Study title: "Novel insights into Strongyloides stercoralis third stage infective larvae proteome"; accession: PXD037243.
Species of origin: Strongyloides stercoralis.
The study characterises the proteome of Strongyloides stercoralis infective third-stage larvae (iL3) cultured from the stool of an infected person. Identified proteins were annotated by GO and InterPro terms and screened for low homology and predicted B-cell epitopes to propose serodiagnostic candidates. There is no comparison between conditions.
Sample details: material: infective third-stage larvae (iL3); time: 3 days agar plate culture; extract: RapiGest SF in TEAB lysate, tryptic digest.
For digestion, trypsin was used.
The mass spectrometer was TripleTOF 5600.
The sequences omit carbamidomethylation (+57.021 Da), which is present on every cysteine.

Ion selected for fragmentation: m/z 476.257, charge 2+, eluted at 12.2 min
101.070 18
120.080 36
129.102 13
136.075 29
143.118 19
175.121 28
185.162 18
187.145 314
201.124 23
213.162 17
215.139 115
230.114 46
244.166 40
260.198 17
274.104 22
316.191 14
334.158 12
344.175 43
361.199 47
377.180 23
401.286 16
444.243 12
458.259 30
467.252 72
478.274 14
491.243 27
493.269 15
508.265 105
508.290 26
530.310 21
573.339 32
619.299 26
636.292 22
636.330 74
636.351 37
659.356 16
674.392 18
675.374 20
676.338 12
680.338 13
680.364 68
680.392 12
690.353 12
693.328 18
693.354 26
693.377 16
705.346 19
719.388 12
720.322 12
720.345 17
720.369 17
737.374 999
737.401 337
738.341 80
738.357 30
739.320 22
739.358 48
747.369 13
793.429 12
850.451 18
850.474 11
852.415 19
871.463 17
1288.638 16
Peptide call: TITQFWR
Certainty: 0.99
Modified residues: none
Matched intensity: 61%
Measured neutral mass: 950.499 Da
Order taken from the database: none
Explained peaks:
mz,ion
101.070,imm. Q
120.080,imm. F
175.121,y1
187.145,a2
215.139,b2
230.114,TQ internal
316.191,b3
334.158,FW internal
344.175,y2-NH3
361.199,y2
377.180,TQF internal
444.243,b4
467.252,p-H2O^2
491.243,y3-NH3
508.265,y3
619.299,y4-NH3
636.330,y4
720.345,y5-NH3
737.374,y5
850.451,y6